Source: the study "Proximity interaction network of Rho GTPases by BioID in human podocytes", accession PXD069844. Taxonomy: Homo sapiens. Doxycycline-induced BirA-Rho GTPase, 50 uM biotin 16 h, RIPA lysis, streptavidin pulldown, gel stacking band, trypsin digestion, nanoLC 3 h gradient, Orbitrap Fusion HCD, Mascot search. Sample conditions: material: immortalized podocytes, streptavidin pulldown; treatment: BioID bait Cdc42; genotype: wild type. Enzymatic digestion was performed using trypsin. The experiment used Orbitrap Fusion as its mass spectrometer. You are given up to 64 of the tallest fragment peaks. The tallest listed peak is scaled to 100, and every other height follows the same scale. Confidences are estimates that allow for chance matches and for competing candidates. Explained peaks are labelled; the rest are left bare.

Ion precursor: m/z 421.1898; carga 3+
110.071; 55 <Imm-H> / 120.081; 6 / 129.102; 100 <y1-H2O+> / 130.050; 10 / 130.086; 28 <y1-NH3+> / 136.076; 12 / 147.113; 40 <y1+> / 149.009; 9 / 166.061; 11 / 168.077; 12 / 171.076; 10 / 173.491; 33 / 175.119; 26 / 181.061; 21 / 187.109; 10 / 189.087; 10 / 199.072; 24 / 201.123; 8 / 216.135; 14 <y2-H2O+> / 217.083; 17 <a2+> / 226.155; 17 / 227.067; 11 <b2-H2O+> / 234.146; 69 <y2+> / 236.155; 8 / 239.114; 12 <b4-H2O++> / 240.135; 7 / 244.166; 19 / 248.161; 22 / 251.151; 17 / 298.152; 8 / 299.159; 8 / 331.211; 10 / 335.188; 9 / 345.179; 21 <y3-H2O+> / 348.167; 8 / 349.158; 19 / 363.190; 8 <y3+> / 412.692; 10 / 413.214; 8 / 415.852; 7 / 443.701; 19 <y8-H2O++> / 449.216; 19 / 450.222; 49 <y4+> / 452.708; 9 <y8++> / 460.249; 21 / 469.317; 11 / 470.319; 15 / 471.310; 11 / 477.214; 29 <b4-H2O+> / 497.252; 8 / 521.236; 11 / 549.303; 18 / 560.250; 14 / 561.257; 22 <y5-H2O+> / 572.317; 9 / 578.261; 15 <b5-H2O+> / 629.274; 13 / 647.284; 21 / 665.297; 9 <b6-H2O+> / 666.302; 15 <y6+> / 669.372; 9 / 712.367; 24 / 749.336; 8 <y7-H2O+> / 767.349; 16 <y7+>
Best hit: EDIHTSESESK
Confidence in the match: very strong, 99%
Share of listed intensity explained: 49%; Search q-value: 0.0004; Species: Homo sapiens; Order taken from the database: E1-I3, S6-E7